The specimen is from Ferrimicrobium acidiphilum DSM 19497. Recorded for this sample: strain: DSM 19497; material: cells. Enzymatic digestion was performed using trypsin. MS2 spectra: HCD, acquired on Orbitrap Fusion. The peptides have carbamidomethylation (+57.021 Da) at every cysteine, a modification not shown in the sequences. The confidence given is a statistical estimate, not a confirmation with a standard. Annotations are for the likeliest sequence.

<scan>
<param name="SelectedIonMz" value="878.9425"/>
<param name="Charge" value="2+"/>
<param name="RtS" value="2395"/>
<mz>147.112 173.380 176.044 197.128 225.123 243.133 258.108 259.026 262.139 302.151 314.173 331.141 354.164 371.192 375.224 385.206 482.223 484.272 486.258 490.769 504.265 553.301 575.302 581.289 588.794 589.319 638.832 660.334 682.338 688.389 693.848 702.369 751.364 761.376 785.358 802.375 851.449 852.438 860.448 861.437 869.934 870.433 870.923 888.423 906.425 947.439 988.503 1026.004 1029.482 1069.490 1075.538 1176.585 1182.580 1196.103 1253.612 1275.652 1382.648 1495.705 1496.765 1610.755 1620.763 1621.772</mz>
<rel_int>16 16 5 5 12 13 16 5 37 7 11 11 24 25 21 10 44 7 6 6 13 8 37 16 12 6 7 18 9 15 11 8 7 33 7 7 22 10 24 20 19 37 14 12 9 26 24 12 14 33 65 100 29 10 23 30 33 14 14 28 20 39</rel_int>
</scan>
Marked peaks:
| m/z | ion |
|---|---|
| 147.112 | y1+ +K |
| 262.139 | y2+ +D |
| 375.224 | y3+ +L |
| 504.265 | y4+ +E |
| 575.302 | y5+ +A |
| 688.389 | y6+ +I |
| 851.449 | y7+ +Y |
| 988.503 | y8+ +H |
| 1075.538 | y9+ +S |
| 1176.585 | y10+ +T |
| 588.794 | y10++ |
| 1275.652 | y11+ +V |
| 225.123 | b2+ +[-17.0265]-QL |
| 354.164 | b3+ +E |
| 482.223 | b4+ +Q |
| 581.289 | b5+ +V |
| 682.338 | b6+ +T |
| 906.425 | b8+ +SH |
| 1069.490 | b9+ +Y |
| 1182.580 | b10+ +I |
| 1253.612 | b11+ +A |
| 1382.648 | b12+ +E |
| 1610.755 | b14+ +LD |
| 486.258 | y4-H2O+ |
| 693.848 | y12-NH3++ |
| 751.364 | b7-H2O+ |
| 888.423 | b8-H2O+ |
| 197.128 | a2+ |
| 869.934 | precursor-H2O++ |
| 870.433 | precursor-NH3++ |
| 243.133 | internal LE |
| 258.108 | internal EQ |
| 314.173 | internal IAE |
| 371.192 | internal LEQ |
Best candidate: [-17.0265]-QLEQVTSHYIAELDK
Confidence: near certain
Elemental formula: C78H121N19O27
Monoisotopic mass: 1755.8679 Da
Explained intensity: 68%
Source protein: Ribosome-recycling factor (frr, A0A0D8FWE9)
Residues: 164-178
Taxon: Ferrimicrobium acidiphilum